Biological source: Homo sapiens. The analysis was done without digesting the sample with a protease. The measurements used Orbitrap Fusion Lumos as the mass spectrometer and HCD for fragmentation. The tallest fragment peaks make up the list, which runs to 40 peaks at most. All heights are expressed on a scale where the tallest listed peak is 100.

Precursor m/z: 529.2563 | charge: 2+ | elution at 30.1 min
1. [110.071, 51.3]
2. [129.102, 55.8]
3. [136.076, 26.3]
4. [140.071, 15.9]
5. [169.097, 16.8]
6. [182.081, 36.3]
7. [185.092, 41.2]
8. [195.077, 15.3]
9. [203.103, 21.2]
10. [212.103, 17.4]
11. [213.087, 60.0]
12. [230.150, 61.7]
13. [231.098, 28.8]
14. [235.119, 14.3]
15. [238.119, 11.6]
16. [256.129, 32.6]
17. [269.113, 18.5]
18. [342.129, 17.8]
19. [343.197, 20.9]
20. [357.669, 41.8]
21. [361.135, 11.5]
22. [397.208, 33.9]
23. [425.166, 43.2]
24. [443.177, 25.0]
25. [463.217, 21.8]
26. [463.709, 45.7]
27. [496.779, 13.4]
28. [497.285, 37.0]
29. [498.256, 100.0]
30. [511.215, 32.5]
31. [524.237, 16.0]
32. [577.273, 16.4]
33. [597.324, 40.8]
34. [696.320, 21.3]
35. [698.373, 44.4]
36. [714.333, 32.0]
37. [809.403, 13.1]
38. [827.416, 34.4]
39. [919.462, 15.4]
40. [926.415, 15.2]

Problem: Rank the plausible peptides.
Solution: ETETVTKSY
Posterior probability: 99%

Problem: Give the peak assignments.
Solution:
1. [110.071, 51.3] ?
2. [129.102, 55.8] ?
3. [136.076, 26.3] Imm-Y
4. [140.071, 15.9] ?
5. [169.097, 16.8] ?
6. [182.081, 36.3] y1
7. [185.092, 41.2] ?
8. [195.077, 15.3] ?
9. [203.103, 21.2] a2
10. [212.103, 17.4] ?
11. [213.087, 60.0] b2-H2O
12. [230.150, 61.7] internal TK
13. [231.098, 28.8] b2
14. [235.119, 14.3] ?
15. [238.119, 11.6] ?
16. [256.129, 32.6] ?
17. [269.113, 18.5] y2
18. [342.129, 17.8] b3-H2O
19. [343.197, 20.9] ?
20. [357.669, 41.8] ?
21. [361.135, 11.5] ?
22. [397.208, 33.9] y3
23. [425.166, 43.2] ?
24. [443.177, 25.0] b4-H2O
25. [463.217, 21.8] ?
26. [463.709, 45.7] ?
27. [496.779, 13.4] ?
28. [497.285, 37.0] ?
29. [498.256, 100.0] y4
30. [511.215, 32.5] ?
31. [524.237, 16.0] ?
32. [577.273, 16.4] ?
33. [597.324, 40.8] y5
34. [696.320, 21.3] ?
35. [698.373, 44.4] y6
36. [714.333, 32.0] ?
37. [809.403, 13.1] y7-H2O
38. [827.416, 34.4] y7
39. [919.462, 15.4] ?
40. [926.415, 15.2] ?

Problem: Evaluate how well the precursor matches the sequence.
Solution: Compared with the calculated m/z (529.2560), the error amounts to +0.5 ppm.

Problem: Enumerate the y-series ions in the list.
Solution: y1, y2, y3, y4, y5, y6 and y7.

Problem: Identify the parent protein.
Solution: Caldesmon (CALD1, Q05682), residues 164 to 172.

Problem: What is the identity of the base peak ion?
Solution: mz=498.256; ion=y4; description=the last 4 residues (TKSY), charge 1+